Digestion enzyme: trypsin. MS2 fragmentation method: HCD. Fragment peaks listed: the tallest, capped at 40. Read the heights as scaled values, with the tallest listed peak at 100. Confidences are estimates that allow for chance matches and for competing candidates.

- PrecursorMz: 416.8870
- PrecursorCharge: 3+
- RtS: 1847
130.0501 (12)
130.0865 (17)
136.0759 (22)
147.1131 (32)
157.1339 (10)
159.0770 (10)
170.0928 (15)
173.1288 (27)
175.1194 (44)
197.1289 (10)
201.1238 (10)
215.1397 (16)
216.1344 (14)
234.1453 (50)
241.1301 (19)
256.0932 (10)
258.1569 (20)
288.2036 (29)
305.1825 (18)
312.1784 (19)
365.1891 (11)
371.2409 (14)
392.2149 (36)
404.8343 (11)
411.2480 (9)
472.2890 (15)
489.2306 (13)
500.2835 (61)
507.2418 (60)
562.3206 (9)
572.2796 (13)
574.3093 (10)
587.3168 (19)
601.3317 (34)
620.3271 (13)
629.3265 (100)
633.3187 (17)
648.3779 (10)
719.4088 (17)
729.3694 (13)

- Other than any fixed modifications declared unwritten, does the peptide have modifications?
  No reportable modification.

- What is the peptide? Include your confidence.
  TRLEELDSASK
Reliability: very high, 99%

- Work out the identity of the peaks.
  y(1)-NH3+ 130.0865
y(1)+ 147.1131
int. SA 159.0770
y(2)-H2O+ 216.1344
y(2)+ 234.1453
b(2)-NH3+ 241.1301
b(2)+ 258.1569
y(3)+ 305.1825
b(3)+ 371.2409
y(4)+ 392.2149
a(4)+ 472.2890
y(5)-H2O+ 489.2306
b(4)+ 500.2835
y(5)+ 507.2418
a(5)+ 601.3317
y(6)+ 620.3271
b(5)+ 629.3265

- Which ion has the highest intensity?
  You are looking at b(5)+ at m/z 629.3265, which corresponds to the first 5 residues (TRLEE), charge 1+.

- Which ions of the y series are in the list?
  y1, y2, y3, y4, y5 and y6.

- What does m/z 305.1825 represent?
  Peak m/z 305.1825 -> y(3)+: the last 3 residues (ASK), charge 1+.